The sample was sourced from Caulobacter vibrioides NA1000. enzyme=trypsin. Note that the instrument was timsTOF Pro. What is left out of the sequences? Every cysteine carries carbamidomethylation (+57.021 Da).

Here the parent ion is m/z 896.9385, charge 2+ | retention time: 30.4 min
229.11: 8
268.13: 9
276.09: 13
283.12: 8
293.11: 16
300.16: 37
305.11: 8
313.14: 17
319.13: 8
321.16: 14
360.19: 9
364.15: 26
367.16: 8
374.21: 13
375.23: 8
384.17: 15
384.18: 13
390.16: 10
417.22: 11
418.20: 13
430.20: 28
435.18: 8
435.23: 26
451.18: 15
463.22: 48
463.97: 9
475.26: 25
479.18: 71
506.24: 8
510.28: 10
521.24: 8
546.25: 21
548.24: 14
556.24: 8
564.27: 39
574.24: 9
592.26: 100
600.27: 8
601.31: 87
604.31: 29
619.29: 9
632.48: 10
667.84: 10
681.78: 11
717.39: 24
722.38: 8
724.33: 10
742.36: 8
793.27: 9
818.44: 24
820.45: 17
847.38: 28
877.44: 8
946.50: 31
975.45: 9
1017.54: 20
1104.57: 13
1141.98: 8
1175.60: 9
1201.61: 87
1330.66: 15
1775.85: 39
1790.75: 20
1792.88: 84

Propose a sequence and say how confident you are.
IDAYEPSAQTLETQAR 99%

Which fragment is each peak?
293.11 (int. YE), 300.16 (b3), 364.15 (int. AYE), 374.21 (y3), 430.20 (int. ETQA), 435.23 (a4), 463.22 (b4), 475.26 (y4), 479.18 (int. DAYE), 564.27 (a5), 574.24 (b5-H2O), 592.26 (b5), 601.31 (y11++), 604.31 (y5), 717.39 (y6), 818.44 (y7), 847.38 (b8), 946.50 (y8), 975.45 (b9), 1017.54 (y9), 1104.57 (y10), 1201.61 (y11), 1330.66 (y12)

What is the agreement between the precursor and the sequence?
The expected m/z is 896.9392, making the error -0.8 ppm.